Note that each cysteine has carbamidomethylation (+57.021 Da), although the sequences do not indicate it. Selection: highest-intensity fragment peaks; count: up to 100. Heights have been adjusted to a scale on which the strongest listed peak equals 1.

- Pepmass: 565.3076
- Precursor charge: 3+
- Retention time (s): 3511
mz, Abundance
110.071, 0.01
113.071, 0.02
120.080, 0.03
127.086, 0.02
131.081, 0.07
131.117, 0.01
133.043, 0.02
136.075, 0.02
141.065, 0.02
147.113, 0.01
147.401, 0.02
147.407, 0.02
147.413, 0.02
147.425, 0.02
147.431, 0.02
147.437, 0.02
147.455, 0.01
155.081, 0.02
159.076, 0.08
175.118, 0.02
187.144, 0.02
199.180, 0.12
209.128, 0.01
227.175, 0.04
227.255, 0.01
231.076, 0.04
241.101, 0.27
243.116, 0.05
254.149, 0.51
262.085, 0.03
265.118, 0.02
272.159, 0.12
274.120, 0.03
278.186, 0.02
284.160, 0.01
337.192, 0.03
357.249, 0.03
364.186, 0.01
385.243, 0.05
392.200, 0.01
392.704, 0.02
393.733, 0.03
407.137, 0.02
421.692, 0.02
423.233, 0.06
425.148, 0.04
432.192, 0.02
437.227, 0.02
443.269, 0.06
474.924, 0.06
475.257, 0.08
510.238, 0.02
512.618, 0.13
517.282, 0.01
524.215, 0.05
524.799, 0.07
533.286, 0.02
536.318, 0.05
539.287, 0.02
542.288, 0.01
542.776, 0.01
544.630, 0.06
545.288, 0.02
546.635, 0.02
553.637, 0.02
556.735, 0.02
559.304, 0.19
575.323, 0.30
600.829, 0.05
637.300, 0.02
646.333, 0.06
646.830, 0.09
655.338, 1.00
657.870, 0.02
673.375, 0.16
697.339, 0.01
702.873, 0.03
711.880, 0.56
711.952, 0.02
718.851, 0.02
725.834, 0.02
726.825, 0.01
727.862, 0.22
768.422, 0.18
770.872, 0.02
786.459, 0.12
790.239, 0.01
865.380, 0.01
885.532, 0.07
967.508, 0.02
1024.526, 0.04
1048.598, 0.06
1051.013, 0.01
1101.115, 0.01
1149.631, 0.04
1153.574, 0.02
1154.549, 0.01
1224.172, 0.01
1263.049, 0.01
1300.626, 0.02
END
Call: GTLLCTYVIHIFTR
Match confidence: 99%
Competing matches: none
Intensity explained: 75% | Bond coverage: 11 of 13 | Neutral mass: 1692.901 Da | Residues the ladder does not order: G1-T2, F12-T13
Assigned peaks:
* 110.07 = Imm-H
* 120.08 = Imm-F
* 131.08 = a2
* 133.04 = Imm-C(cam)
* 136.08 = Imm-Y
* 141.07 = b2-H2O
* 159.08 = b2
* 175.12 = y1
* 199.18 = LL-CO internal
* 227.18 = LL internal
* 254.15 = b3-H2O
* 262.09 = CT internal
* 265.12 = TY internal
* 272.16 = b3
* 274.12 = LC internal
* 337.19 = y5²⁺
* 357.25 = a4
* 364.19 = TYV internal
* 385.24 = b4
* 393.73 = y6²⁺
* 407.14 = CTY-H2O internal
* 423.23 = y3
* 425.15 = CTY internal
* 443.27 = y7²⁺
* 474.92 = y11³⁺
* 475.26 = y11³⁺ M+1
* 512.62 = y12³⁺
* 524.22 = CTYV internal
* 524.80 = y8²⁺
* 536.32 = y4
* 559.30 = precursor-H2O³⁺
* 575.32 = y9²⁺
* 646.83 = y10-NH3²⁺
* 655.34 = y10²⁺
* 673.38 = y5
* 702.87 = y11-H2O²⁺
* 711.88 = y11²⁺
* 768.42 = y12²⁺
* 786.46 = y6
* 885.53 = y7
* 1048.60 = y8
* 1149.63 = y9

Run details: MS2 fragmentation method: HCD. Sample: chemically synthesised peptides.